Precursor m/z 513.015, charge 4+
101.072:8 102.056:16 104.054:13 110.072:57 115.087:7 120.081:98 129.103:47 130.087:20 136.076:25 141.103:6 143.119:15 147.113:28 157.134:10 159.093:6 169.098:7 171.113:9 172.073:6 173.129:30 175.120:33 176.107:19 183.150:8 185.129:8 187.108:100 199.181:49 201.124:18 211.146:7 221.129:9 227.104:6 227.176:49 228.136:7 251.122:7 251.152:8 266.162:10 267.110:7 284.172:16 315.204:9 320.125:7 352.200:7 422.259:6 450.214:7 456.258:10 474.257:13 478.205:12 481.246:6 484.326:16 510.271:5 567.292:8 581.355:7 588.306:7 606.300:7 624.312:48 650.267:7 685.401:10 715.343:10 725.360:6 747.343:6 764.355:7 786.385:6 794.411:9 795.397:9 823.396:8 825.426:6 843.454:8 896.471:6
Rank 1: IITLHEYAAENGLGGPEHK [90%]
Modifications: none | Formula: C91H141N25O29 | Explained intensity: 39% | Bond coverage: 7 of 18 | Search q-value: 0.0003 | Species: Neurospora crassa | Precursor neutral mass: 2048.031 Da
Fragment matches:
110.072  immonium H
227.176  b(2)
199.181  a(2)
624.312  y(6)
129.103  y(1)-H2O
147.113  y(1)
136.076  immonium Y
130.087  y(1)-NH3
284.172  y(2)
102.056  immonium E
266.162  y(2)-H2O
794.411  y(8)
567.292  y(5)
228.136  GLG internal
606.300  y(6)-H2O
352.200  TLH internal
510.271  y(4)

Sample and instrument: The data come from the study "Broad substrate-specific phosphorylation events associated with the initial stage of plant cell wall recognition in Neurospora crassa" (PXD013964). The biological source of the sample is Neurospora crassa. Proteins were proteolysed with trypsin. Which instrument? Q Exactive.